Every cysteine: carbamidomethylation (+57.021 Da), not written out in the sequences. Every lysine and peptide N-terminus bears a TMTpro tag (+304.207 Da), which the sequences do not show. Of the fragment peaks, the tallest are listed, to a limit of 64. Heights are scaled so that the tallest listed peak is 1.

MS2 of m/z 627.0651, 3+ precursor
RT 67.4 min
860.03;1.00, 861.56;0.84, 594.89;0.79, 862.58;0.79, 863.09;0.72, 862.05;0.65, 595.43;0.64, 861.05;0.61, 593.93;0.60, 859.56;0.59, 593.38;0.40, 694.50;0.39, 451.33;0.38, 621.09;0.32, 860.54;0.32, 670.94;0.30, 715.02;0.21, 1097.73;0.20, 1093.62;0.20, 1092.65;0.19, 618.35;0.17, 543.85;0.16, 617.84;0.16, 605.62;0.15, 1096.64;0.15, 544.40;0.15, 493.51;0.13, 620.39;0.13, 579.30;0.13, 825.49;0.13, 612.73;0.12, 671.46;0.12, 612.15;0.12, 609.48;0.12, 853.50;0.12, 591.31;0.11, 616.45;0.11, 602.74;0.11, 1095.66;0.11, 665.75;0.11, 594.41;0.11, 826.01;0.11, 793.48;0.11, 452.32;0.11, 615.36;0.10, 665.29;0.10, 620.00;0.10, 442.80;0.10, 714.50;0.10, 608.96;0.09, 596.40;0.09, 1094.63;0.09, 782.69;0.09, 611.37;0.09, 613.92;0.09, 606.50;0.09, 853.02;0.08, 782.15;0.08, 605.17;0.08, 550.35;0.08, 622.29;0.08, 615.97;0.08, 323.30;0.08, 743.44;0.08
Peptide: FKTTVGSVK
Reliability: 0.90
Molecular formula: C68[13C]21H150N14[15N]6O22
Theoretical neutral mass: 1878.1760 Da
Share of listed intensity explained: 16%
Neutral mass: 1878.173 Da
Marked peaks:
b(2)++	442.80
y(1)	451.33
b(3)++	493.51
b(4)++	543.85
y(2)	550.35
b(5)++	593.38
y(3)-NH3	620.39
precursor-H2O+++	621.09
b(7)++	665.75
y(4)	694.50
y(8)++	714.50
y(5)	793.48

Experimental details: Origin (species): Homo sapiens. The study examines changes in RNA-binding proteins in malignant pleural mesothelioma using orthogonal organic phase separation (OOPS). Interfaces (RNA-bound proteins) and inputs (total proteome) of three patient-derived mesothelioma cell lines and healthy primary control cells grown under standard conditions were TMT-multiplexed and analysed, with each deposited result covering all cell lines. The sample: material: cultured cells; mixed conditions: mesothelioma patient-derived cell lines 7T, 8T, 13T and healthy primary control cells. The peptides result from digestion with trypsin. Spectra were acquired by CID fragmentation; the instrument was Orbitrap Fusion Lumos. The fragment scans are low resolution (about ±0.5 m/z).